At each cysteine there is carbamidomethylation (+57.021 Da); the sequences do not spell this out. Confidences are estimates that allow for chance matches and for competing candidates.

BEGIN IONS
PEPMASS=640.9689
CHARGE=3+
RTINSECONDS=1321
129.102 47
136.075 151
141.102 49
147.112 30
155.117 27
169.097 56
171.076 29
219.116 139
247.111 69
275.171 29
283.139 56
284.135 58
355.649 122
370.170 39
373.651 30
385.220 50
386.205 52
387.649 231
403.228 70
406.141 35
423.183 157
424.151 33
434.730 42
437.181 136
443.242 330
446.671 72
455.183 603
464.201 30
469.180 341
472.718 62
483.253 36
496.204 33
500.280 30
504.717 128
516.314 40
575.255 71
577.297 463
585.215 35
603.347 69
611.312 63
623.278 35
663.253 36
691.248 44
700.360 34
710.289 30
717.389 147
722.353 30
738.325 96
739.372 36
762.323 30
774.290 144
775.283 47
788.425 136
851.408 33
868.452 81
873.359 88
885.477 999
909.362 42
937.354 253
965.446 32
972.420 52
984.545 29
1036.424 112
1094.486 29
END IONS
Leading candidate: M[+15.9949]VEM[+15.9949]HNYVPANSLQQK
Confidence: 0.99
Alternative assignments: none in contention
Modifications: oxidation on M1 and oxidation on M4
Theoretical neutral mass: 1919.8870 Da
Error: -1.1 ppm
Matched intensity: 62%
Backbone bonds with an ion: 11 of 15
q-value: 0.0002
Neutral mass: 1919.885 Da
Residues the ladder does not order: M1-V2, E3-N6
Annotation: y8 = 885.477, b7^2+ = 469.180, y8^2+ = 443.242, b7 = 937.354, b6^2+ = 387.649, imm Y = 136.075, y6 = 717.389, b6 = 774.290, a2 = 219.116, y7 = 788.425, b8 = 1036.424, b7-CH4SO = 873.359, y8-NH3 = 868.452, y3 = 403.228, b2 = 247.111, y5 = 603.347, internal-PANSLQ = 611.312, internal-PAN = 283.139, internal-PA = 169.097, b8-CH4SO = 972.420, y3-NH3 = 386.205, y3-H2O = 385.220, internal-PA-CO = 141.102, b6 iso1 = 775.283, y1-H2O = 129.102, y8-NH3^2+ = 434.730, a7 = 909.362, y4 = 516.314, internal-PANS = 370.170, internal-PANSL = 483.253, y6-NH3 = 700.360, y1 = 147.112, b6-CH4SO = 710.289, y9 = 984.545, y2 = 275.171

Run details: Conditions of this sample: run type: standard; material: synthetic tryptic peptide pool. Precursors were fragmented using HCD; instrument: Orbitrap Fusion ETD. Origin: chemical peptide synthesis.